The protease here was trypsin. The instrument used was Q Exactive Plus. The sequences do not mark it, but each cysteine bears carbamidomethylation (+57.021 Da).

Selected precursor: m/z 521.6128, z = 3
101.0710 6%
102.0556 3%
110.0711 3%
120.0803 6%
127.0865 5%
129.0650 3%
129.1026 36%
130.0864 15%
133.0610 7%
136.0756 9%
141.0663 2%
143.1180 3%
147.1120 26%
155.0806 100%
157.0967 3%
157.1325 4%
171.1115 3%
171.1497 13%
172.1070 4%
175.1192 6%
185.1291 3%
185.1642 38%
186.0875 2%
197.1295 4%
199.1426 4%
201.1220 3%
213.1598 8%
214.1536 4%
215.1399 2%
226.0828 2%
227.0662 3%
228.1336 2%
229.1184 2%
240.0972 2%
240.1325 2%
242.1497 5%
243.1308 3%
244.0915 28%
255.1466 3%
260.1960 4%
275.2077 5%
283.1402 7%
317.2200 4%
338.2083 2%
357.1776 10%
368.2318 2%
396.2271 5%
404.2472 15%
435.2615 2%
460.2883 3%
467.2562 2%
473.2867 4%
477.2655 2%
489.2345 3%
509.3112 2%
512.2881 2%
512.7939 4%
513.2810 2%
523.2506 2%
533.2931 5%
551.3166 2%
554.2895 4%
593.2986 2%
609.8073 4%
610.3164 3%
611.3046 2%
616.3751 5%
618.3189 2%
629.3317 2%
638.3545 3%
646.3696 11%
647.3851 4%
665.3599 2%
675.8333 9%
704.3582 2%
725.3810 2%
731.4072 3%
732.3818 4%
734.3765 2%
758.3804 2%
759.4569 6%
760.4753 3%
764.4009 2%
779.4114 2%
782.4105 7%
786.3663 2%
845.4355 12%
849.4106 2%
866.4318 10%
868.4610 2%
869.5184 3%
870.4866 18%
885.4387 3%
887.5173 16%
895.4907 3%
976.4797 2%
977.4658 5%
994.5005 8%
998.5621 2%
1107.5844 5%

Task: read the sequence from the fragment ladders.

Given a precursor m/z of 521.6128 and a charge of 3+, the neutral mass equals 1561.817 Da.

The y series goes from the C-terminus, and its starting value is water plus a proton (19.018):
y1 147.1120: +128.0942 = K
y2 275.2077: +128.0957 = K
y3 404.2472: +129.0395 = E
y4 551.3166: +147.0694 = F
y5 665.3599: +114.0433 = N
y6 779.4114: +114.0515 = N
y7 866.4318: +87.0204 = S
y8 994.5005: +128.0687 = Q
y9 1107.5844: +113.0839 = L/I
Gap between the last y ion and the whole peptide (MH+): 455.24 = an open gap

These steps get as far as <455.24>LQSNNFEKK, leaving the gaps open. Read L as L or I.

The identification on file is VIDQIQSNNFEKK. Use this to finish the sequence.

455.24: VIDQ, 455.238 by calculation
Total: 1561.810 Da calculated, 1561.817 Da from the precursor.

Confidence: 0.99
Peak labels: 147.1120 [y_1 +K] | 275.2077 [y_2 +K] | 404.2472 [y_3 +E] | 551.3166 [y_4 +F] | 665.3599 [y_5 +N] | 779.4114 [y_6 +N] | 866.4318 [y_7 +S] | 994.5005 [y_8 +Q] | 1107.5844 [y_9 +I] | 554.2895 [y_9 2+] | 618.3189 [y_10 2+ +Q] | 675.8333 [y_11 2+ +D] | 732.3818 [y_12 2+ +I] | 213.1598 [b_2 +VI] | 129.1026 [y_1-H2O] | 130.0864 [y_1-NH3] | 849.4106 [y_7-NH3] | 976.4797 [y_8-H2O] | 977.4658 [y_8-NH3] | 489.2345 [y_8-NH3 2+] | 609.8073 [y_10-NH3 2+] | 185.1642 [a_2] | 357.1776 [internal IDQ] | 101.0710 [Imm-Q] | 102.0556 [Imm-E] | 120.0803 [Imm-F]